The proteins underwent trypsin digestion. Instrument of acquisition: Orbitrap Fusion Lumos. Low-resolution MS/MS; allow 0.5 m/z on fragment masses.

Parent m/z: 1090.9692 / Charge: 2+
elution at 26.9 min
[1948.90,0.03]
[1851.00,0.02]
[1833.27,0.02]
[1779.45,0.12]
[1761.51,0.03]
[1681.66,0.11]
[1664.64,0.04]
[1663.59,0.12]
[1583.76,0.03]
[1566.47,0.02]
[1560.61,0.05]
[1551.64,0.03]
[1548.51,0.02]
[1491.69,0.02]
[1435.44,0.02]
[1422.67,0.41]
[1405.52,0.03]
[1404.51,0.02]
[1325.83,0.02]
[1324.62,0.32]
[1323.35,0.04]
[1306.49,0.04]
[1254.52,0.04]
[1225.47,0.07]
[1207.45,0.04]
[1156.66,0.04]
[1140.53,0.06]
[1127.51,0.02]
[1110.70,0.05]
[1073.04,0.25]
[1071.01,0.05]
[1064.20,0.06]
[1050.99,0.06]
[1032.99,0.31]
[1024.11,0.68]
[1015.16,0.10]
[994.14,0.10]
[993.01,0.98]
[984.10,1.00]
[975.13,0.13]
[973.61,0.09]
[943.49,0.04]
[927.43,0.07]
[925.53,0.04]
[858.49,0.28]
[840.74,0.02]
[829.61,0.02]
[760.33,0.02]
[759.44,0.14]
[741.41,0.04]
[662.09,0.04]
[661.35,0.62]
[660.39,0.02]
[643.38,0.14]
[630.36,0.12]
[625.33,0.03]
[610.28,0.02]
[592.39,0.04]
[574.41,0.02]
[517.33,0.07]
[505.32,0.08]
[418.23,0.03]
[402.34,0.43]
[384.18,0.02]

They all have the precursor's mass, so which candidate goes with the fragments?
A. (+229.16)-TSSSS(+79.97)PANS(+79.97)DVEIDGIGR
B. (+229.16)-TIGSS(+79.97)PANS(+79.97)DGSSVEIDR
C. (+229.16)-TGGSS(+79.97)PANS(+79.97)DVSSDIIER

A
The number of matched b and y ions is 20 for A, 3 for B and 4 for C.

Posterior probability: 98%
Marked peaks:
- 661.35: b5-H3PO4
- 402.34: y4
- 1422.67: y13
- 1324.62: b11-H3PO4 or y13-H3PO4
- 858.49: y8
- 759.44: y7 or b5
- 630.36: y6
- 1681.66: b14-H3PO4
- 973.61: y9
- 505.32: b3
- 517.33: y5
- 1225.47: b10-H3PO4
- 927.43: b7
- 1140.53: y10
- 1110.70: b9-H3PO4
- 943.49: b8-H3PO4
- 1156.66: y11-H3PO4
- 1254.52: y11
- 592.39: b4
- 1306.49: b10-NH3
- 1551.64: b12
- 1405.52: b11-NH3
- 418.23: b2
- 1491.69: y14-H3PO4
- 829.61: b7-H3PO4
- 574.41: b4-H2O